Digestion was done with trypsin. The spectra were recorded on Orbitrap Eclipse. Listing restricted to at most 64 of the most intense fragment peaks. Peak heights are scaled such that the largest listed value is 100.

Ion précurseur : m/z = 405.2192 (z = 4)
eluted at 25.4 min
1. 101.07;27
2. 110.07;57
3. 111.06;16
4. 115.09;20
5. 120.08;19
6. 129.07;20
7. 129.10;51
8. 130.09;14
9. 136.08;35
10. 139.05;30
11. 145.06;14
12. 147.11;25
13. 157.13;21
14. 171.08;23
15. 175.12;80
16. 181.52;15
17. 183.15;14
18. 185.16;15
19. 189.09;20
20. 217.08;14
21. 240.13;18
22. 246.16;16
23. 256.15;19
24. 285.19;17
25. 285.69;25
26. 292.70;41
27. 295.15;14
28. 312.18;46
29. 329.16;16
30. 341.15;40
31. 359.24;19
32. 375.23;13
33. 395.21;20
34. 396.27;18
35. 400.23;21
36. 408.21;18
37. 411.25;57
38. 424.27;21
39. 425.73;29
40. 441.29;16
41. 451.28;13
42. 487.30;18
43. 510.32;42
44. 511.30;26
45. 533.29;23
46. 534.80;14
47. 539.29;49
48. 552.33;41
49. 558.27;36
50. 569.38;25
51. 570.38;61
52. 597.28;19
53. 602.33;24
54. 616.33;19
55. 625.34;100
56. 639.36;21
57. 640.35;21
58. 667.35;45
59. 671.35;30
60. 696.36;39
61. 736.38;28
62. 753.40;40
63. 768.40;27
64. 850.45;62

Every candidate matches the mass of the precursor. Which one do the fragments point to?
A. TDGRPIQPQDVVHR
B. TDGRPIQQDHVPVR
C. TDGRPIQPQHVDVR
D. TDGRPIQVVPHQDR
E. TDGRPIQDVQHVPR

A fits best. Tally of matched b and y ions: 11 for A, 6 for B, 8 for C, 6 for D and 6 for E.

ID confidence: 99%
Interpreted peaks:
  101.07 Q immonium
  110.07 H immonium
  175.12 y1
  189.09 a2
  217.08 b2
  295.15 y2-NH3
  312.18 y2
  329.16 int. DGR
  341.15 int. PQD
  411.25 y3
  424.27 int. GRPI
  425.73 y7++
  510.32 y4
  625.34 y5
  640.35 b6
  736.38 y6-NH3
  753.40 y6
  768.40 b7
  850.45 y7